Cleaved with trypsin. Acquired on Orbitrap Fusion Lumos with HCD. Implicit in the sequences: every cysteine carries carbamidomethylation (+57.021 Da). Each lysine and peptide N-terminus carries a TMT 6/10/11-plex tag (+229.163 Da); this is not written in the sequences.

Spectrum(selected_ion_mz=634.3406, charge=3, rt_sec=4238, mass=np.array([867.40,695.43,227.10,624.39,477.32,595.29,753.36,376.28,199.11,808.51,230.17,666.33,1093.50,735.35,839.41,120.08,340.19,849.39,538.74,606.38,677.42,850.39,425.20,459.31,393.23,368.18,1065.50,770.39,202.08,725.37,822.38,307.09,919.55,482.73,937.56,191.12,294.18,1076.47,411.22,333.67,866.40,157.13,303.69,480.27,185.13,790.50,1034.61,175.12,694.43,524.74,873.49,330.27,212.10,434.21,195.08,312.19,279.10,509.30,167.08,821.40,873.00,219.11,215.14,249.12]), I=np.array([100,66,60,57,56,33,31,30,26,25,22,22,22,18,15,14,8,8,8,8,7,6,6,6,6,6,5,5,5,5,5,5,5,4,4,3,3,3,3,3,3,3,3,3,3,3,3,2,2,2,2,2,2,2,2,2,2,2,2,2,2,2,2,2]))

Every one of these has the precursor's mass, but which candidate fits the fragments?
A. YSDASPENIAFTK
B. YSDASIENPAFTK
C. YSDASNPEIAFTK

Answer C: YSDASNPEIAFTK.

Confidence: 0.99
Ion assignments:
376.28  y1 +K
477.32  y2 +T
624.39  y3 +F
695.43  y4 +A
808.51  y5 +I
937.56  y6 +E
1034.61  y7 +P
393.23  b1 +Y
480.27  b2 +S
595.29  b3 +D
666.33  b4 +A
753.36  b5 +S
867.40  b6 +N
1093.50  b8 +PE
459.31  y2-H2O
606.38  y3-H2O
303.69  y3-H2O²⁺
677.42  y4-H2O
790.50  y5-H2O
919.55  y6-H2O
735.35  b5-H2O
849.39  b6-H2O
1076.47  b8-NH3
725.37  a5
839.41  a6
1065.50  a8
157.13  internal IA-CO
185.13  internal IA
191.12  internal AF-CO
199.11  internal PE-CO
202.08  internal SN
212.10  internal NP
219.11  internal AF
227.10  internal PE
249.12  internal FT
340.19  internal PEI
411.22  internal PEIA
120.08  imm(F)
230.17  intact tag
850.39  b6-H2O iso1